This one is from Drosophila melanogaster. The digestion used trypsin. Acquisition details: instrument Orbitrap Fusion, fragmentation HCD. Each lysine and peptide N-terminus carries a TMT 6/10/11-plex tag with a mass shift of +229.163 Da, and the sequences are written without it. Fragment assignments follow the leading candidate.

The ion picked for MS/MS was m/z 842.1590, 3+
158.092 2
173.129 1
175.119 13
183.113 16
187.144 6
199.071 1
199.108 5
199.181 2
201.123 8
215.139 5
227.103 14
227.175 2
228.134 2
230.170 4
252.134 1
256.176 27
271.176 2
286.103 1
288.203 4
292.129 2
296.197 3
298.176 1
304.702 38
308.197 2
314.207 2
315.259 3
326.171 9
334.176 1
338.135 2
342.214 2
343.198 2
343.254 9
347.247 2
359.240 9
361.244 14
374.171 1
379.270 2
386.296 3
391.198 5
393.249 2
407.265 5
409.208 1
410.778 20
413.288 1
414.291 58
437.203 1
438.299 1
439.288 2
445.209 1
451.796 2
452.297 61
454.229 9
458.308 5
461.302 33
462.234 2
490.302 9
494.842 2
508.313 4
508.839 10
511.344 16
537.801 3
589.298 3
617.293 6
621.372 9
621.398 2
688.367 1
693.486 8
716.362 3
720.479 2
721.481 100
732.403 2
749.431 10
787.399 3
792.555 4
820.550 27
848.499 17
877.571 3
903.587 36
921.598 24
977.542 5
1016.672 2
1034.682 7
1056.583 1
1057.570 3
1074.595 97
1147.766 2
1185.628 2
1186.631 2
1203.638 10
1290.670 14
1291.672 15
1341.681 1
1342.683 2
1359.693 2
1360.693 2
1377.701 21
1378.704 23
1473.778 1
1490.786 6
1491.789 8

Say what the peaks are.
mz,ion
175.119,y(1) +R
288.203,y(2) +L
359.240,y(3) +A
458.308,y(4) +V
621.372,y(5) +Y
749.431,y(6) +Q
848.499,y(7) +V
977.542,y(8) +E
1074.595,y(9) +P
537.801,y(9)++
1203.638,y(10) +E
1290.670,y(11) +S
1377.701,y(12) +S
1490.786,y(13) +L
343.254,b(1) +L
414.291,b(2) +A
511.344,b(3) +P
721.481,b(5) +PL
820.550,b(6) +V
921.598,b(7) +T
1034.682,b(8) +L
1147.766,b(9) +L
158.092,y(1)-NH3
271.176,y(2)-NH3
342.214,y(3)-NH3
732.403,y(6)-NH3
1056.583,y(9)-H2O
1057.570,y(9)-NH3
1185.628,y(10)-H2O
1359.693,y(12)-H2O
903.587,b(7)-H2O
1016.672,b(8)-H2O
315.259,a(1)
386.296,a(2)
693.486,a(5)
792.555,a(6)
173.129,int VT-CO
183.113,int VT-H2O
187.144,int TL-CO
199.108,int EP-CO
199.181,int LL-CO
201.123,int VT
215.139,int TL
227.103,int EP
227.175,int LL
228.134,int VQ
292.129,int QY
296.197,int LVT-H2O
308.197,int PPL
314.207,int LVT
326.171,int PEV
334.176,int YVA
391.198,int VQY
407.265,int PPLV
454.229,int PEVQ
462.234,int QYVA
508.313,int PPLVT
617.293,int PEVQY
621.398,int PPLVTL
716.362,int PEVQYV
230.170,cleaved tag
1186.631,y(10)-H2O isotope
1291.672,y(11) isotope
1360.693,y(12)-H2O isotope
1378.704,y(12) isotope
1491.789,y(13) isotope

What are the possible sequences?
{"LAPPLVTLLSSEPEVQYVALR": "secure, 99%"}

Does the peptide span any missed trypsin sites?
No missed sites.

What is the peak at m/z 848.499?
m/z 848.499 is assigned as y(7), that is, the last 7 residues (VQYVALR), charge 1+.

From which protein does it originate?
AP complex subunit beta (AP-1-2beta, Q24253), residues 285 to 305.

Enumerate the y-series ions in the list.
y1, y2, y3, y4, y5, y6, y7, y8, y9, y10, y11, y12 and y13.